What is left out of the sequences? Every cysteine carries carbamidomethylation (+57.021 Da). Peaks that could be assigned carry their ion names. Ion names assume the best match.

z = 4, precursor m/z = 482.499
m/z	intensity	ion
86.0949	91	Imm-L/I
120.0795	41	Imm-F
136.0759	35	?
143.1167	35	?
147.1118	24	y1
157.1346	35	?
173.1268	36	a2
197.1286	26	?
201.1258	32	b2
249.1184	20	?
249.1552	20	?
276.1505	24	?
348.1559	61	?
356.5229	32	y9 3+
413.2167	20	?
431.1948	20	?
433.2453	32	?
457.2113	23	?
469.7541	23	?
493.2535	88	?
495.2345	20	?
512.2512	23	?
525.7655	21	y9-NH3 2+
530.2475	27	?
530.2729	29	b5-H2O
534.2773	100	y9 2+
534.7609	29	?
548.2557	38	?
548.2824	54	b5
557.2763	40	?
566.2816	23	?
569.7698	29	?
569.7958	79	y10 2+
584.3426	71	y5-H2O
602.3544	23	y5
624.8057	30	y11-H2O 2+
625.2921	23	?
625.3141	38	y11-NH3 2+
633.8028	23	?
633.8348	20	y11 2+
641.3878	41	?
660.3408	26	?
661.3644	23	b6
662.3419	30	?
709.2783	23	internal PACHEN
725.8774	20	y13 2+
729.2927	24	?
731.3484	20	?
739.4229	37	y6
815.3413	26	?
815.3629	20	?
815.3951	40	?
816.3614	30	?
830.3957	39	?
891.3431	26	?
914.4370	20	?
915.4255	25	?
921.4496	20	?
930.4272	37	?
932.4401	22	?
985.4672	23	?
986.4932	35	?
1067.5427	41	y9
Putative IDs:
1. TVFEALQAPACHENLVK 0.99
Calculated mass: 1925.9669 Da; Share of listed intensity explained: 41%; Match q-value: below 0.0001; Observed mass: 1925.967 Da

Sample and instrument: Source species: Homo sapiens. Proteins were digested with trypsin. Instrument: TripleTOF 5600.